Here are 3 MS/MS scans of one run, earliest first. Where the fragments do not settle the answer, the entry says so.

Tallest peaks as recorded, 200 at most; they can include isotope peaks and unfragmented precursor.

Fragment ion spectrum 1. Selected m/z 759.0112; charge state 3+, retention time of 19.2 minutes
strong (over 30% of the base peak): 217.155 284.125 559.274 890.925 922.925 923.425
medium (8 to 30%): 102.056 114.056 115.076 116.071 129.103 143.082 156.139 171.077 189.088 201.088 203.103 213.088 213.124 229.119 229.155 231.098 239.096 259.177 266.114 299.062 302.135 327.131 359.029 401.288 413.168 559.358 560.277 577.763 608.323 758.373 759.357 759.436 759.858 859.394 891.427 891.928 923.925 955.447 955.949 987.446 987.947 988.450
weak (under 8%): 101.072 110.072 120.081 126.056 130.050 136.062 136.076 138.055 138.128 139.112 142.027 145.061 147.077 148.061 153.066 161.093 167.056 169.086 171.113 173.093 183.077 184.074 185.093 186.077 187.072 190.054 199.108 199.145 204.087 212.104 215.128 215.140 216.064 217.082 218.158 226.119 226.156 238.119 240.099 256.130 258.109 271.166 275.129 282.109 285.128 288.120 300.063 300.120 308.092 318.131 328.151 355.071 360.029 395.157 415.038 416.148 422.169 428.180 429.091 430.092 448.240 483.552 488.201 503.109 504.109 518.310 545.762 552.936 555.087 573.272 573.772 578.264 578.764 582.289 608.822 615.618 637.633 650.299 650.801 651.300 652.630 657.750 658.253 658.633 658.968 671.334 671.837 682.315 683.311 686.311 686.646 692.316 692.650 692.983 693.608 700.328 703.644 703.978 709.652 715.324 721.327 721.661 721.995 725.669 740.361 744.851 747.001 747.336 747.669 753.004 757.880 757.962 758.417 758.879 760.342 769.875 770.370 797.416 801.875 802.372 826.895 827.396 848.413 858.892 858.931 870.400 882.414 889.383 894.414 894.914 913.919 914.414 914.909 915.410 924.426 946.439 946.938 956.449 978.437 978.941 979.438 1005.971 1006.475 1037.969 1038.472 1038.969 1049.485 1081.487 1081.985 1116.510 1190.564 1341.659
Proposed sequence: unknown

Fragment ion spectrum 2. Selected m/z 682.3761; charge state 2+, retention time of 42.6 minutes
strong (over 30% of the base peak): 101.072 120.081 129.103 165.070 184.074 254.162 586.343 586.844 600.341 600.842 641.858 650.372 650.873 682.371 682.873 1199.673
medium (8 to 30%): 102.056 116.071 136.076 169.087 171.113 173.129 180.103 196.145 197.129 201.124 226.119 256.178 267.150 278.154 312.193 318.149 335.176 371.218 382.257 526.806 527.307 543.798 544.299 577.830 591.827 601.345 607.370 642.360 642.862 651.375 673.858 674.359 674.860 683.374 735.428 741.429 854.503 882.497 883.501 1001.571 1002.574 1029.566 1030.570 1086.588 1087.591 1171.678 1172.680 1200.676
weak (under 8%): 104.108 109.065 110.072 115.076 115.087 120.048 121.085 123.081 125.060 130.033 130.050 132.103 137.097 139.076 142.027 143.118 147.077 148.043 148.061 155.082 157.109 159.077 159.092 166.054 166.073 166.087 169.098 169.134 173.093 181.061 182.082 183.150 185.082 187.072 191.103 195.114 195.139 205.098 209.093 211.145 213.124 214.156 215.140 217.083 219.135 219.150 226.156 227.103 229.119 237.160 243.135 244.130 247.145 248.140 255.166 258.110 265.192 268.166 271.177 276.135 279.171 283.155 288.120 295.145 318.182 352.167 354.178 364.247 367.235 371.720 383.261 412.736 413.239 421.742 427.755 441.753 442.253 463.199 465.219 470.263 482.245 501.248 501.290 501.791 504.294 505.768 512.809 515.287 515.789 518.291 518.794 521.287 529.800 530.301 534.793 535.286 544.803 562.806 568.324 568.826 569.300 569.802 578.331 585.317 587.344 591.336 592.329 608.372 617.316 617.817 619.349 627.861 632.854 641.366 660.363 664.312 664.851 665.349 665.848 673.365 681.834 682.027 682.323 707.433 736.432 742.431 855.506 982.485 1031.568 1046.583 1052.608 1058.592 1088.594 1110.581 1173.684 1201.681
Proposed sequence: no confident match

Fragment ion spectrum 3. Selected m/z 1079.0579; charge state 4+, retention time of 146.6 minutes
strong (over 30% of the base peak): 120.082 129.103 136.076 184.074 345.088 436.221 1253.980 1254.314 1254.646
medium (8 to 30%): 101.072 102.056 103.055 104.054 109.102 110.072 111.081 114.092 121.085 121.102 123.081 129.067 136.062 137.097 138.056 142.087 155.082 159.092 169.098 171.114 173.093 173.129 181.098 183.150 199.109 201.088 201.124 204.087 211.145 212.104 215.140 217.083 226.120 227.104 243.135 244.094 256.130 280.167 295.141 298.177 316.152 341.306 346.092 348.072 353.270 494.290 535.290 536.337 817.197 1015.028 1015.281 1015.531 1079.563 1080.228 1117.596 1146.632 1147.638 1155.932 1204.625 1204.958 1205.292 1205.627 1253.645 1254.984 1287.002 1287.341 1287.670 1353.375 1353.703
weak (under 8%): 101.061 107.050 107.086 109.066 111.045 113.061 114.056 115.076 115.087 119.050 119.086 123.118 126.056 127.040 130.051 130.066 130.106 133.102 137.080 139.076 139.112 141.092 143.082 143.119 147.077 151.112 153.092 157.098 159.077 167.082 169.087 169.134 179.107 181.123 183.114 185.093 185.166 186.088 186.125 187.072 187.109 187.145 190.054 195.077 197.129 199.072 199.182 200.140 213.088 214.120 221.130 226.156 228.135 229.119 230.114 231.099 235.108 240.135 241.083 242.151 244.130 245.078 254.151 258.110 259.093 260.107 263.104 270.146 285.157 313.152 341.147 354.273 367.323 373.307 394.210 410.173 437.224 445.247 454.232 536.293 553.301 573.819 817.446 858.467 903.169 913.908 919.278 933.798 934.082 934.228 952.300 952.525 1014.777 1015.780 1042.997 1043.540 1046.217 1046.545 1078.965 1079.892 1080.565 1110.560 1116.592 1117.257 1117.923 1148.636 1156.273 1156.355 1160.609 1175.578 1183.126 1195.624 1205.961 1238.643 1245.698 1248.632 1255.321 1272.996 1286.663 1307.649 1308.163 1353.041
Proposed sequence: none found

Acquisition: Source organism: Mus musculus. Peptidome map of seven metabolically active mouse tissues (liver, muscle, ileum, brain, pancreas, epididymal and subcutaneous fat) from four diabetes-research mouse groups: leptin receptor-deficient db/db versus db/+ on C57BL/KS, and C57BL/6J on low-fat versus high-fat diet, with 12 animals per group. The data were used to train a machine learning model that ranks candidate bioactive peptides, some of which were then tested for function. The sample: material: brain; strain: C57BL/KS; genotype: Lepr db/+; health: lean control; time: age 15 weeks. Proteolytic digestion was not part of the sample preparation. Fragmentation method: HCD.